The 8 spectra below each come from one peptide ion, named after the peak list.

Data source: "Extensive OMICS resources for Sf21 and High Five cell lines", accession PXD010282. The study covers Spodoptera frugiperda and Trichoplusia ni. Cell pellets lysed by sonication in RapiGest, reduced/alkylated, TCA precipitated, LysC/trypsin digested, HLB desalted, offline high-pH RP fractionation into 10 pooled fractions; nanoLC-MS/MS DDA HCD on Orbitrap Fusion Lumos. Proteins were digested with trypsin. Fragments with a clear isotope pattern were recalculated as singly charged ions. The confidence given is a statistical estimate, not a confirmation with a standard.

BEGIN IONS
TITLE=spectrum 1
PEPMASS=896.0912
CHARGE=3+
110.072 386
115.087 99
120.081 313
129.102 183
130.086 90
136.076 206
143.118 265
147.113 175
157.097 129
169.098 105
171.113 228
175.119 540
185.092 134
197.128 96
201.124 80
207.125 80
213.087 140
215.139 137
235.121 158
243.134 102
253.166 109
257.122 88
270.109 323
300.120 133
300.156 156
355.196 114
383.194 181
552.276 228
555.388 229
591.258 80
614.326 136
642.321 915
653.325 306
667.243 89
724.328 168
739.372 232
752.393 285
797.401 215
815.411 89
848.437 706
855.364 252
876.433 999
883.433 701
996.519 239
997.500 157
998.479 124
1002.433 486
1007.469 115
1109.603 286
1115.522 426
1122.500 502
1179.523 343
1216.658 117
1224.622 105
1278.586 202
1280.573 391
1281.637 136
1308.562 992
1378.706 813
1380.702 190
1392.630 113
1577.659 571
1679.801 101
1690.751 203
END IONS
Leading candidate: LRGEGEPHMDGEPGDLIMVFTTER - 99%
PTMs: none; Monoisotopic mass: 2685.2527 Da; Intensity explained: 66%; Bond coverage: 14 of 23; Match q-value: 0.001; Observed mass: 2685.252 Da; Residues the ladder does not order: L1-E6, P13-G14, F20-E23
Fragment annotation:
| m/z | ion |
|---|---|
| 175.119 | y1 |
| 653.325 | y5 |
| 752.393 | y6 |
| 883.433 | y7 |
| 996.519 | y8 |
| 1109.603 | y9 |
| 1224.622 | y10 |
| 1378.706 | y12 |
| 1679.801 | y15 |
| 642.321 | b6 |
| 739.372 | b7 |
| 876.433 | b8 |
| 1007.469 | b9 |
| 1122.500 | b10 |
| 1179.523 | b11 |
| 1308.562 | b12 |
| 1577.659 | b15 |
| 1690.751 | b16 |
| 1278.586 | y23-17^2+ |
| 253.166 | b2-17 |
| 614.326 | a6 |
| 848.437 | a8 |
| 1280.573 | a12 |
| 207.125 | int(PH-28) |
| 235.121 | int(PH) |
| 270.109 | int(PGD) |
| 383.194 | int(PGDL) |
| 110.072 | Imm-H |
| 120.081 | Imm-F |

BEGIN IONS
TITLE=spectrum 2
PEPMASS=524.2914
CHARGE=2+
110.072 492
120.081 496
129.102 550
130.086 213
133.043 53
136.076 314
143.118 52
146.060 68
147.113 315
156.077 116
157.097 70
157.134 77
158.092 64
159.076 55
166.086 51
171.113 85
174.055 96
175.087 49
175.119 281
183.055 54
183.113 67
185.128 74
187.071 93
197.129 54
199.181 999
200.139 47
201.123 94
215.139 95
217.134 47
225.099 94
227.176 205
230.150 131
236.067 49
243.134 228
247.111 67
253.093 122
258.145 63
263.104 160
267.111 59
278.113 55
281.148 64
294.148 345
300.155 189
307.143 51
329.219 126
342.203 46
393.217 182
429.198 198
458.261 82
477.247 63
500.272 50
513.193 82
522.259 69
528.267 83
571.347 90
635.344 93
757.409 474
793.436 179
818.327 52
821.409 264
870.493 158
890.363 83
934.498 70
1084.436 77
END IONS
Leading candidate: ILGEIEVM(+15.99)K - 99%
PTMs: oxidation on M8; Monoisotopic mass: 1046.5682 Da; Intensity explained: 50%; Bond coverage: 7 of 8; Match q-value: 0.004; Observed mass: 1046.568 Da; Residues the ladder does not order: G3-E4
Fragment annotation:
| m/z | ion |
|---|---|
| 147.113 | y1 |
| 294.148 | y2 |
| 393.217 | y3 |
| 522.259 | y4 |
| 635.344 | y5 |
| 821.409 | y7 |
| 934.498 | y8 |
| 227.176 | b2 |
| 129.102 | y1-18 |
| 130.086 | y1-17 |
| 230.150 | y2-64 |
| 329.219 | y3-64 |
| 458.261 | y4-64 |
| 571.347 | y5-64 |
| 757.409 | y7-64 |
| 870.493 | y8-64 |
| 199.181 | a2 |
| 300.155 | int(LGE) |
| 342.203 | int(IEV) |
| 429.198 | int(GEIE) |

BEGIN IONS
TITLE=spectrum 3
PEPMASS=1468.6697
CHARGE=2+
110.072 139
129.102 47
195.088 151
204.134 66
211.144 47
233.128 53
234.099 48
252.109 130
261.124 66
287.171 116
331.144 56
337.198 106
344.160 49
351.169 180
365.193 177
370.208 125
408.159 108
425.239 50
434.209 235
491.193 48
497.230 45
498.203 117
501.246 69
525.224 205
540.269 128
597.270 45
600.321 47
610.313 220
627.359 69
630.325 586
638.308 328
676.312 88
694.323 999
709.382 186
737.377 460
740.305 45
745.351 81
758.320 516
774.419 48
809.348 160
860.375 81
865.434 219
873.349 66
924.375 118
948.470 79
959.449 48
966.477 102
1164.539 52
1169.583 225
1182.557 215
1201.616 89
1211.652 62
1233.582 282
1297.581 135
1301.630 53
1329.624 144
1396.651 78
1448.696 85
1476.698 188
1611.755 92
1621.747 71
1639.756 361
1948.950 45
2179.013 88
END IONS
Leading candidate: HGGLC(+57.02)LVQTTDFFYPLVDDPYM(+15.99)M(+15.99)GK - 99%
PTMs: carbamidomethylation on C5, oxidation on M22 and oxidation on M23; Monoisotopic mass: 2935.3231 Da; Intensity explained: 82%; Bond coverage: 18 of 24; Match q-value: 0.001; Observed mass: 2935.325 Da; Residues the ladder does not order: H1-G2, T10-D11, P15-V17, P20-Y21, G24-K25
Fragment annotation:
| m/z | ion |
|---|---|
| 204.134 | y2 |
| 351.169 | y3 |
| 498.203 | y4 |
| 758.320 | y6 |
| 873.349 | y7 |
| 1297.581 | y11 |
| 195.088 | b2 |
| 252.109 | b3 |
| 365.193 | b4 |
| 525.224 | b5 |
| 638.308 | b6 |
| 737.377 | b7 |
| 865.434 | b8 |
| 966.477 | b9 |
| 1182.557 | b11 |
| 1329.624 | b12 |
| 1476.698 | b13 |
| 1639.756 | b14 |
| 1948.950 | b17 |
| 2179.013 | b19 |
| 129.102 | y1-18 |
| 287.171 | y3-64 |
| 434.209 | y4-64 |
| 597.270 | y5-64 |
| 694.323 | y6-64 |
| 809.348 | y7-64 |
| 924.375 | y8-64 |
| 1233.582 | y11-64 |
| 1396.651 | y12-64 |
| 234.099 | b3-18 |
| 948.470 | b9-18 |
| 1164.539 | b11-18 |
| 1621.747 | b14-18 |
| 337.198 | a4 |
| 497.230 | a5 |
| 610.313 | a6 |
| 709.382 | a7 |
| 1301.630 | a12 |
| 1448.696 | a13 |
| 1611.755 | a14 |
| 211.144 | int(PL) |
| 233.128 | int(YP-28) |
| 261.124 | int(YP) |
| 331.144 | int(GLC(+57.02)) |
| 408.159 | int(PYM(+15.99)) |
| 425.239 | int(PLVD) |
| 501.246 | int(C(+57.02)LVQ) |
| 540.269 | int(PLVDD) |
| 110.072 | Imm-H |

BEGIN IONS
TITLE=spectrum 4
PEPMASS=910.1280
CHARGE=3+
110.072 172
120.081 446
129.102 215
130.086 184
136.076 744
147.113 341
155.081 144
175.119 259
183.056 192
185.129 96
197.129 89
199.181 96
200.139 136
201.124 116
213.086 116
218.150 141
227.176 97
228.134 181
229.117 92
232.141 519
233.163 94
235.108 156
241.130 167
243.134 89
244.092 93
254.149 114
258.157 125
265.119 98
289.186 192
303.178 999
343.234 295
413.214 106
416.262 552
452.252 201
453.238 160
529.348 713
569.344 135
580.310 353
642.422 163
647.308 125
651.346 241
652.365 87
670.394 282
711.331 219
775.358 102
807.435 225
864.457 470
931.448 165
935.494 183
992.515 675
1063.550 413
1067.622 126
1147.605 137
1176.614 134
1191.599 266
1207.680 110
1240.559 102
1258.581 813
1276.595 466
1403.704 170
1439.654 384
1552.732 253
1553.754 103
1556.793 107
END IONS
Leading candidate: AAENVDGRQSFTYLIAGAGGVAGAYAAK - 99%
PTMs: none; Monoisotopic mass: 2727.3616 Da; Intensity explained: 53%; Bond coverage: 14 of 27; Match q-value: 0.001; Observed mass: 2727.362 Da; Residues the ladder does not order: A1-T12, G20-V21, G23-A24
Fragment annotation:
| m/z | ion |
|---|---|
| 147.113 | y1 |
| 218.150 | y2 |
| 289.186 | y3 |
| 452.252 | y4 |
| 580.310 | y6 |
| 651.346 | y7 |
| 807.435 | y9 |
| 864.457 | y10 |
| 935.494 | y11 |
| 992.515 | y12 |
| 1063.550 | y13 |
| 1276.595 | b12 |
| 1439.654 | b13 |
| 1552.732 | b14 |
| 129.102 | y1-18 |
| 130.086 | y1-17 |
| 200.139 | y2-18 |
| 201.124 | y2-17 |
| 1258.581 | b12-18 |
| 711.331 | b13-18^2+ |
| 185.129 | int(IA) |
| 199.181 | int(LI-28) |
| 227.176 | int(LI) |
| 228.134 | int(GVA) |
| 235.108 | int(SF) |
| 244.092 | int(EN) |
| 265.119 | int(TY) |
| 120.081 | Imm-F |
| 136.076 | Imm-Y |

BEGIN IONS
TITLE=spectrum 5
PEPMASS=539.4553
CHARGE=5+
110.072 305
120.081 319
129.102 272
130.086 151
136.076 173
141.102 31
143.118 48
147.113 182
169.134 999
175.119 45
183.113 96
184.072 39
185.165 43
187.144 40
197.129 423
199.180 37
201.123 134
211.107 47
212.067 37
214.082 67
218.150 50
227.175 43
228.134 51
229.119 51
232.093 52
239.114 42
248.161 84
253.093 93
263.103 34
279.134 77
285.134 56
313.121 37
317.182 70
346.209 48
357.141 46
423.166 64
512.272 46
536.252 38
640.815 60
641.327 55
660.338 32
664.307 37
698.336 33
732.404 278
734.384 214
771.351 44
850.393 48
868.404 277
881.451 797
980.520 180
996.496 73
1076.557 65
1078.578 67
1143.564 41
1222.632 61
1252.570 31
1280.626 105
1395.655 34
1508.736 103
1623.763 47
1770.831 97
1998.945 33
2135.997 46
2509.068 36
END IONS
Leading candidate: LNNDTHDIFDLDHFKPGSDTYTK - 99%
PTMs: none; Monoisotopic mass: 2692.2405 Da; Intensity explained: 37%; Bond coverage: 15 of 22; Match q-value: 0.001; Observed mass: 2692.240 Da; Residues the ladder does not order: L1-N2, N3-T5, D7-I8, G17-D19, T20-Y21
Fragment annotation:
| m/z | ion |
|---|---|
| 147.113 | y1 |
| 248.161 | y2 |
| 512.272 | y4 |
| 771.351 | y7 |
| 868.404 | y8 |
| 996.496 | y9 |
| 1143.564 | y10 |
| 1280.626 | y11 |
| 640.815 | y11^2+ |
| 1395.655 | y12 |
| 698.336 | y12^2+ |
| 1508.736 | y13 |
| 1623.763 | y14 |
| 1770.831 | y15 |
| 1998.945 | y17 |
| 2135.997 | y18 |
| 228.134 | b2 |
| 129.102 | y1-18 |
| 130.086 | y1-17 |
| 850.393 | y8-18 |
| 211.107 | b2-17 |
| 357.141 | int(PGSD) |
| 110.072 | Imm-H |
| 120.081 | Imm-F |
| 136.076 | Imm-Y |

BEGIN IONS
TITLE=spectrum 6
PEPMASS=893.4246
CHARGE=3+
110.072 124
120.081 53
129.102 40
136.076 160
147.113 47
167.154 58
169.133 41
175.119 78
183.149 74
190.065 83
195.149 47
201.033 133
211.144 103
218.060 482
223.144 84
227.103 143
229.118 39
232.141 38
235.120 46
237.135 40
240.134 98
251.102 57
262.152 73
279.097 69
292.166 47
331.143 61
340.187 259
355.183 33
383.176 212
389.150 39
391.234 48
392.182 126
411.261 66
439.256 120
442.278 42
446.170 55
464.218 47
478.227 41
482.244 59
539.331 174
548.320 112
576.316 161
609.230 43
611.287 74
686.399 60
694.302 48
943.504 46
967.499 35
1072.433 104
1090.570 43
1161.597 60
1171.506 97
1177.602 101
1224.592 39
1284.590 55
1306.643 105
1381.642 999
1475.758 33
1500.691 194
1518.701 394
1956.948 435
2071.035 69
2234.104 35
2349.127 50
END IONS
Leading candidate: GC(+57.02)IDYLPELVHPIVAC(+57.02)FSESESR - 99%
PTMs: carbamidomethylation on C2 and carbamidomethylation on C16; Monoisotopic mass: 2677.2516 Da; Intensity explained: 69%; Bond coverage: 14 of 22; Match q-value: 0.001; Observed mass: 2677.252 Da; Residues the ladder does not order: G1-C2, P7-V10, A15-F17, S18-E19, S20-E21
Fragment annotation:
| m/z | ion |
|---|---|
| 175.119 | y1 |
| 262.152 | y2 |
| 478.227 | y4 |
| 694.302 | y6 |
| 1072.433 | y9 |
| 1171.506 | y10 |
| 1284.590 | y11 |
| 1381.642 | y12 |
| 1518.701 | y13 |
| 1956.948 | y17 |
| 218.060 | b2 |
| 331.143 | b3 |
| 446.170 | b4 |
| 609.230 | b5 |
| 1500.691 | y13-18 |
| 190.065 | a2 |
| 183.149 | int(LP-28) |
| 211.144 | int(LP) |
| 227.103 | int(PE) |
| 229.118 | int(ID) |
| 235.120 | int(HP) |
| 237.135 | int(VH) |
| 251.102 | int(DY-28) |
| 279.097 | int(DY) |
| 340.187 | int(LPE) |
| 389.150 | int(C(+57.02)ID) |
| 392.182 | int(IDY) |
| 439.256 | int(PELV) |
| 576.316 | int(PELVH) |
| 110.072 | Imm-H |
| 120.081 | Imm-F |
| 136.076 | Imm-Y |

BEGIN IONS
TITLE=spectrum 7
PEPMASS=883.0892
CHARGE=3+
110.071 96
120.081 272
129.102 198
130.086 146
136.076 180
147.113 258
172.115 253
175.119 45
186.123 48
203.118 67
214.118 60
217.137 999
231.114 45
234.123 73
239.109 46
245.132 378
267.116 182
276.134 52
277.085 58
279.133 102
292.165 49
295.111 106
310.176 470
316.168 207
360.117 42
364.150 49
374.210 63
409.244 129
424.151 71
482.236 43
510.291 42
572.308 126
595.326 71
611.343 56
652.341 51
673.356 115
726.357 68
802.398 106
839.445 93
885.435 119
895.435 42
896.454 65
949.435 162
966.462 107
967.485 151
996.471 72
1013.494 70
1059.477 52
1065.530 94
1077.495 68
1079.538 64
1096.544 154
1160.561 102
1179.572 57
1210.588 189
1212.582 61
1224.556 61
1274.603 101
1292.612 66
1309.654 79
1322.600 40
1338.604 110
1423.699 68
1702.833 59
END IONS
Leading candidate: MLAATTHLGAENVNFQM(+15.99)ETYVYK - 99%
PTMs: oxidation on M17; Monoisotopic mass: 2646.2458 Da; Intensity explained: 70%; Bond coverage: 16 of 22; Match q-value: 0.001; Protein: Small ribosomal subunit protein uS2 (LOC126912518, A0A2H1WG78); Position in protein: 18-40; Observed mass: 2646.246 Da; Residues the ladder does not order: M1-L2, A4-H7, G9-E11
Fragment annotation:
| m/z | ion |
|---|---|
| 147.113 | y1 |
| 310.176 | y2 |
| 409.244 | y3 |
| 572.308 | y4 |
| 673.356 | y5 |
| 802.398 | y6 |
| 949.435 | y7 |
| 1077.495 | y8 |
| 1224.556 | y9 |
| 1338.604 | y10 |
| 245.132 | b2 |
| 316.168 | b3 |
| 726.357 | b7 |
| 839.445 | b8 |
| 1096.544 | b11 |
| 1210.588 | b12 |
| 1309.654 | b13 |
| 1423.699 | b14 |
| 129.102 | y1-18 |
| 130.086 | y1-17 |
| 292.165 | y2-18 |
| 885.435 | y7-64 |
| 1013.494 | y8-64 |
| 1059.477 | y8-18 |
| 1160.561 | y9-64 |
| 1274.603 | y10-64 |
| 217.137 | a2 |
| 186.123 | int(NV-28) |
| 214.118 | int(NV) |
| 276.134 | int(FQ) |
| 277.085 | int(M(+15.99)E) |
| 110.071 | Imm-H |
| 120.081 | Imm-F |
| 136.076 | Imm-Y |

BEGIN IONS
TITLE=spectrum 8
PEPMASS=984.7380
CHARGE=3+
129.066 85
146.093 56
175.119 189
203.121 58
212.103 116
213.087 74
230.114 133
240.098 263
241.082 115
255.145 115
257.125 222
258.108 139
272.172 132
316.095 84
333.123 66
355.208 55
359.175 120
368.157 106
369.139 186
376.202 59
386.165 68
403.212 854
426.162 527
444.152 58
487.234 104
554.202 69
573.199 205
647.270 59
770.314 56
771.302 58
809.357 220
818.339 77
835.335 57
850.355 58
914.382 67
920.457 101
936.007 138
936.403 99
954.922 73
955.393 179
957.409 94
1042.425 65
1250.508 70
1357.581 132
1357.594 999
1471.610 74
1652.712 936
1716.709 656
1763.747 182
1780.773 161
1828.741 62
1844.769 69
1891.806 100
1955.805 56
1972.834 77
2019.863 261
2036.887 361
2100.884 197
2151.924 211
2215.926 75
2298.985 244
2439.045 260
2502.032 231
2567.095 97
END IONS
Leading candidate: QEQGM(+15.99)FDQQQPM(+15.99)DGGYRDQYDMPR - 99%
PTMs: oxidation on M5 and oxidation on M12; Monoisotopic mass: 2951.1909 Da; Intensity explained: 70%; Bond coverage: 12 of 23; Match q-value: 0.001; Observed mass: 2951.192 Da; Residues the ladder does not order: Q1-E2, G4-F6, P11-D13, G14-D18, Q19-D21
Fragment annotation:
| m/z | ion |
|---|---|
| 175.119 | y1 |
| 272.172 | y2 |
| 403.212 | y3 |
| 809.357 | y6 |
| 1357.594 | y11 |
| 1716.709 | y14 |
| 1844.769 | y15 |
| 1972.834 | y16 |
| 2100.884 | y17 |
| 2215.926 | y18 |
| 258.108 | b2 |
| 386.165 | b3 |
| 255.145 | y2-17 |
| 1652.712 | y14-64 |
| 850.355 | y14-17^2+ |
| 1780.773 | y15-64 |
| 914.382 | y15-17^2+ |
| 1955.805 | y16-17 |
| 2036.887 | y17-64 |
| 1042.425 | y17-17^2+ |
| 2151.924 | y18-64 |
| 2298.985 | y19-64 |
| 240.098 | b2-18 |
| 241.082 | b2-17 |
| 368.157 | b3-18 |
| 369.139 | b3-17 |
| 426.162 | b4-17 |
| 573.199 | b5-17 |
| 230.114 | a2 |
| 257.125 | int(QQ) |
| 333.123 | int(QGM(+15.99)) |